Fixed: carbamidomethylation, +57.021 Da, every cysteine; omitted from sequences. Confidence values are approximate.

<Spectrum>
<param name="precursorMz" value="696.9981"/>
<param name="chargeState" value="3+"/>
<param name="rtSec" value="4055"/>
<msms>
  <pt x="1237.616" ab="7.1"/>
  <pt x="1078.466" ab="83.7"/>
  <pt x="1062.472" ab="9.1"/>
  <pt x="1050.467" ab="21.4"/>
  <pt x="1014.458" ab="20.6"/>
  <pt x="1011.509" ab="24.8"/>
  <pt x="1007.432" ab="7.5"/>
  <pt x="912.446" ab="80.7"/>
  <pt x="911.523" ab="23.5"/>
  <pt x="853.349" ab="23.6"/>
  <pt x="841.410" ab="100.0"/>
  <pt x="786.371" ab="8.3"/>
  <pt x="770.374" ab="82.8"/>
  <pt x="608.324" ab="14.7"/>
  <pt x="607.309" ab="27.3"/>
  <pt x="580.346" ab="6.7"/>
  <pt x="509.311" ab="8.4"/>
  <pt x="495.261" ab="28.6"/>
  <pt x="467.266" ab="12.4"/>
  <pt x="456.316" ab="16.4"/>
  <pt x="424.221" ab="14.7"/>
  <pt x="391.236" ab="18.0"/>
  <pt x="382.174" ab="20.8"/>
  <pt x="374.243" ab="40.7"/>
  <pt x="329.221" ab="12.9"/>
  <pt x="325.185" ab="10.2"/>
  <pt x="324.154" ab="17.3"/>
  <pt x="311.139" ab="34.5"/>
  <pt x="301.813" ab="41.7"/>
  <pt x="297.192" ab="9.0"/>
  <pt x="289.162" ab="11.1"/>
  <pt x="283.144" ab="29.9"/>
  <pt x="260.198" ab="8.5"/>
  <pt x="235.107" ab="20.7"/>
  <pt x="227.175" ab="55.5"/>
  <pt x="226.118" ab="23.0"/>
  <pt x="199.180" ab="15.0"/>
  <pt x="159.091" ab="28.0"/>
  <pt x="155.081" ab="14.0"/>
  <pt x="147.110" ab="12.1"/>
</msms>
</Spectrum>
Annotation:
  147.11 y1 +K
  260.20 y2 +I
  391.24 y3 +M
  607.31 y5 +SE
  770.37 y6 +Y
  841.41 y7 +A
  912.45 y8 +A
  1011.51 y9 +V
  853.35 b6
  1007.43 b8 +PG
  1078.47 b9 +A
  1014.46 b9-CH4SO
  1050.47 a9
  155.08 int(PG)
  226.12 int(PGA)
  235.11 int(AY)
  325.19 int(PGAV)
  159.09 imm(W)
Peptide: FKEM[Oxidation]DWPGAVAAYSEMIK (confidence 99%)
Modifications: oxidation on M4; Elemental formula: C95H141N21O28S2; Error: +1.4 ppm; Explained intensity: 58%; Bonds covered: 10 of 17; Organism: Sordaria macrospora

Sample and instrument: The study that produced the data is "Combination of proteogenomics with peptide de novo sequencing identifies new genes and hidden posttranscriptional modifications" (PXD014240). Organism of origin: Sordaria macrospora. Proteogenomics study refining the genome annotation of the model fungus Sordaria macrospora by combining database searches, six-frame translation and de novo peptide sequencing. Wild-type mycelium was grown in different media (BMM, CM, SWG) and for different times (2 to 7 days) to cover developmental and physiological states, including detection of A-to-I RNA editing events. Protease: trypsin.